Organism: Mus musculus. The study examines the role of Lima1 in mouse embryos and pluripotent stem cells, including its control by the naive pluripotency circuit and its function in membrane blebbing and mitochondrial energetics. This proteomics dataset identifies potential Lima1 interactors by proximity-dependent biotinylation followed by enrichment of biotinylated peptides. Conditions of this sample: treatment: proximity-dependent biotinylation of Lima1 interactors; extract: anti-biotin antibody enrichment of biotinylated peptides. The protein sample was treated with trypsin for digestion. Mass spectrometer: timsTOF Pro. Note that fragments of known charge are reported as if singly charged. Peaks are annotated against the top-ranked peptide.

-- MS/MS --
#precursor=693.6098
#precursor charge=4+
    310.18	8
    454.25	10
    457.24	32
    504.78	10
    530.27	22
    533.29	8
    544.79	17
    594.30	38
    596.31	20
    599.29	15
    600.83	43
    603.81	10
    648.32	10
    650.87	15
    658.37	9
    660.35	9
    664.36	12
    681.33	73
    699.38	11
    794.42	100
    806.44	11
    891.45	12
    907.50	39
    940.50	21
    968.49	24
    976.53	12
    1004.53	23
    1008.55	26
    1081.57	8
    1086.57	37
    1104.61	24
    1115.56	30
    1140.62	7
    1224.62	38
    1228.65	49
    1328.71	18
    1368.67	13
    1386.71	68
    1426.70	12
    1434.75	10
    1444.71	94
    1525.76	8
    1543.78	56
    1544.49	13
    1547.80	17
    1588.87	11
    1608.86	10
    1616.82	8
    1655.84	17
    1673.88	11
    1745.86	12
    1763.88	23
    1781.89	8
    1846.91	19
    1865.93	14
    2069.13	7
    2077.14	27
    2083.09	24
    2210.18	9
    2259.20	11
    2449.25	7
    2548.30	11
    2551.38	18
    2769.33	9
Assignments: 310.18 is y2, 457.24 is y3, 594.30 is y4, 681.33 is y5, 794.42 is y6, 907.50 is y7, 1008.55 is y8, 504.78 is y8++, 1224.62 is y10, 1444.71 is y12, 1543.78 is y13, 530.27 is b5, 658.37 is b6, 968.49 is b8, 1115.56 is b9, 1228.65 is b10, 664.36 is b11++, 1547.80 is b13, 1763.88 is b15, 603.81 is y10-H2O++, 1426.70 is y12-H2O, 1525.76 is y13-H2O, 1616.82 is b14-H2O, 1745.86 is b15-H2O, 1846.91 is b16-H2O, 940.50 is a8
Rank 1: [Gln->pyro-Glu]-QLPAHKFYFLVGYSETLLSHFYK
Conf.: almost certain, 99%
Modifications: cyclisation to pyroglutamate on the N-terminus
Calculated mass: 2770.4159 Da
Explained intensity: 56%
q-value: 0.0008
From protein: Small ribosomal subunit protein uS3m (Mrps24, Q9CQV5)
Location: 126-148
Precursor neutral mass: 2770.410 Da